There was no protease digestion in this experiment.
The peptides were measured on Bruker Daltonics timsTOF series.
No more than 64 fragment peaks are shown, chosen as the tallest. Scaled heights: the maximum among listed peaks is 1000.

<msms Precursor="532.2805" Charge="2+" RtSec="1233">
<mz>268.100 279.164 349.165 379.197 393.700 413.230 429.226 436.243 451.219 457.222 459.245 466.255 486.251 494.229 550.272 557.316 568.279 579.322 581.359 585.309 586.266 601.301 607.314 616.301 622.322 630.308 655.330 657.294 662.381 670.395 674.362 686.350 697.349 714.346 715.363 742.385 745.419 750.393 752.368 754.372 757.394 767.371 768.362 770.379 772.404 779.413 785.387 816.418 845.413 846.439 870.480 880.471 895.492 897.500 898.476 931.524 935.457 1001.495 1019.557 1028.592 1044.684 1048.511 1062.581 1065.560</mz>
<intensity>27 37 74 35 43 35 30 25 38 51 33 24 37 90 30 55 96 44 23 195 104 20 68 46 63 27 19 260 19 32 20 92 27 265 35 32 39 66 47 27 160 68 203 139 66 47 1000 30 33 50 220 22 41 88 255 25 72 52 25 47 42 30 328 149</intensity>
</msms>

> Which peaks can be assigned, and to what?
279.16,y2
349.17,b6-NH3++
451.22,HEAI internal
457.22,YGVH internal
557.32,a5
568.28,b5-NH3
585.31,b5
616.30,y5
686.35,a6
697.35,b6-NH3
714.35,b6
715.36,y6
754.37,y7-H2O
757.39,a7
767.37,b7-H2O
768.36,b7-NH3
772.40,y7
785.39,b7
870.48,a8
880.47,b8-H2O
898.48,b8
935.46,y8

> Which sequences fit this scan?
#1 KYGVHEAIF (very strong)

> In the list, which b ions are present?
b5, b6, b7 and b8.